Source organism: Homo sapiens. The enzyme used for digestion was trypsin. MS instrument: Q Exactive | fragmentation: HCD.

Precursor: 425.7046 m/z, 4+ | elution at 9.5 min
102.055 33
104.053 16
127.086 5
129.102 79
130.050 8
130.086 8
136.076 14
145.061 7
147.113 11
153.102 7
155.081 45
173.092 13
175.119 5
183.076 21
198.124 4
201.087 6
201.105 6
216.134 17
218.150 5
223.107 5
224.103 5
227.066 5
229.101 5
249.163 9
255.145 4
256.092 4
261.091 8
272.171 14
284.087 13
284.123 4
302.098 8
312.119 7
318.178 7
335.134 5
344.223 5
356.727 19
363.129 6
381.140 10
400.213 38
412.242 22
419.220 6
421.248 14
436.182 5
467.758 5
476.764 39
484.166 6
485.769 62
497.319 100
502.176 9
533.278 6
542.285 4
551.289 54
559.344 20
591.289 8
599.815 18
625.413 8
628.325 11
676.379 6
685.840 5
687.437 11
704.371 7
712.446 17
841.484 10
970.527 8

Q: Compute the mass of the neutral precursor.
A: The expression (m/z − 1.00728) × 4 evaluates to 1698.789 Da.

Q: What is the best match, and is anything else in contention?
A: EAEDGPMEESKPKPR
Probability: 99%

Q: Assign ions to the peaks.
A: 175.119 -> y1 +R | 272.171 -> y2 +P | 497.319 -> y4 +PK | 249.163 -> y4 2+ | 625.413 -> y5 +K | 712.446 -> y6 +S | 356.727 -> y6 2+ | 841.484 -> y7 +E | 421.248 -> y7 2+ | 970.527 -> y8 +E | 485.769 -> y8 2+ | 551.289 -> y9 2+ +M | 599.815 -> y10 2+ +P | 400.213 -> y10 3+ | 628.325 -> y11 2+ +G | 419.220 -> y11 3+ | 685.840 -> y12 2+ +D | 201.087 -> b2 +EA | 502.176 -> b5 +EDG | 255.145 -> y2-NH3 | 412.242 -> y7-H2O 2+ | 476.764 -> y8-H2O 2+ | 542.285 -> y9-H2O 2+ | 183.076 -> b2-H2O | 312.119 -> b3-H2O | 484.166 -> b5-H2O | 102.055 -> a1 | 173.092 -> a2 | 127.086 -> int GP-CO | 155.081 -> int GP | 198.124 -> int SK-H2O | 201.105 -> int PM-CO | 216.134 -> int SK | 229.101 -> int PM | 261.091 -> int ME | 284.087 -> int EDG-H2O | 302.098 -> int EDG | 104.053 -> imm M

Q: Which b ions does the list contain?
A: b2 and b5.

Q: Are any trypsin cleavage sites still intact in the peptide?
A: Zero.

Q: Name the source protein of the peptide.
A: Troponin T, cardiac muscle (TNNT2, P45379), residues 64 to 78.

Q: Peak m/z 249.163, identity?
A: m/z 249.163 is assigned as y4 2+, that is, the last 4 residues (PKPR), charge 2+.